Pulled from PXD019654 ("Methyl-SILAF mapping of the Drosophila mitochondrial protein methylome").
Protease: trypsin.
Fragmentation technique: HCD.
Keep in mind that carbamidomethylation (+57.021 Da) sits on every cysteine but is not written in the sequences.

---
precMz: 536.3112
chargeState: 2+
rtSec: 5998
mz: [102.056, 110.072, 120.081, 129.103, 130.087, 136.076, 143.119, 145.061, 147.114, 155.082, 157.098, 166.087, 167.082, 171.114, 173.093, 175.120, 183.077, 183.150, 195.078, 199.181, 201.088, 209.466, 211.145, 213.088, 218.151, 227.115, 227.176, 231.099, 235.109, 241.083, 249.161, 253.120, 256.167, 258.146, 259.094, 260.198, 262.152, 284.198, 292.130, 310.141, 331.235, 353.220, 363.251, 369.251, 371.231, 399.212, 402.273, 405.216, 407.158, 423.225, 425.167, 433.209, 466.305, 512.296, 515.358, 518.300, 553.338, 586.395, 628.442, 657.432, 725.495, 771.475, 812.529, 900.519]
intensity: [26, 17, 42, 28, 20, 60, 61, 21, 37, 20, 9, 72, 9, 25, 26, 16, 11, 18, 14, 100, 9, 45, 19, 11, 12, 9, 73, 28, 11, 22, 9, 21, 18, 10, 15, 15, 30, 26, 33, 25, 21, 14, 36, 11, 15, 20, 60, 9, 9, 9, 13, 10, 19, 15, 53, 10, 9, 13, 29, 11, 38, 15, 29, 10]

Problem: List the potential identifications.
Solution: GLEDAALALAK
Confidence in the match: confident, 99%

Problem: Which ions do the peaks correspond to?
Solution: 102.056 Imm-E, 129.103 y1-H2O, 130.087 y1-NH3, 143.119 a2, 147.114 y1, 171.114 b2, 218.151 y2, 256.167 int. AAL, 331.235 y3, 369.251 int. ALAL, 402.273 y4, 515.358 y5, 586.395 y6, 657.432 y7

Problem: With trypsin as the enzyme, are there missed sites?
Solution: Count: 0.